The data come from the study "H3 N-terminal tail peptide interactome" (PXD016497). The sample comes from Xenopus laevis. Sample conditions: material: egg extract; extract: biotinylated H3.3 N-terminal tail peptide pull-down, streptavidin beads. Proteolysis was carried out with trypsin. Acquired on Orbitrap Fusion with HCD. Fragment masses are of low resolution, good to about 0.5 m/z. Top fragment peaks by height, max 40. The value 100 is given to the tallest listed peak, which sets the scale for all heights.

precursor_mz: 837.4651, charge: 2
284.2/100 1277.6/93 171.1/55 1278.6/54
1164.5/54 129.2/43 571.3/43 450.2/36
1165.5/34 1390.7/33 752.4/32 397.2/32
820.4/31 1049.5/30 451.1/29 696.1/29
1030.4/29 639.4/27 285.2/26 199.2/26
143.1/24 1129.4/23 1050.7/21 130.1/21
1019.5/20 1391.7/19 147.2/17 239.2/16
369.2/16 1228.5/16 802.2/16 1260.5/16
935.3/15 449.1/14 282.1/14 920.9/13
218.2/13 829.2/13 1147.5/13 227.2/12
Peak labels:
147.2,y(1) +K
218.2,y(2) +A
820.4,y(7)
935.3,y(8) +D
1049.5,y(9) +N
1164.5,y(10) +D
1277.6,y(11) +L
639.4,y(11) 2+
1390.7,y(12) +I
696.1,y(12) 2+
752.4,y(13) 2+ +L
802.2,y(14) 2+ +V
171.1,b(2) +AV
284.2,b(3) +L
397.2,b(4) +I
129.2,y(1)-H2O
1147.5,y(10)-NH3
1260.5,y(11)-NH3
143.1,a(2)
369.2,a(4)
829.2,parent-NH3 2+
1050.7,y(9) iso1
1165.5,y(10) iso1
1278.6,y(11) iso1
1391.7,y(12) iso1
Peptide call: AVLILDNDGERLFAK (confidence 99%)
Calculated monoisotopic mass: 1672.9148 Da
Error: +0.5 ppm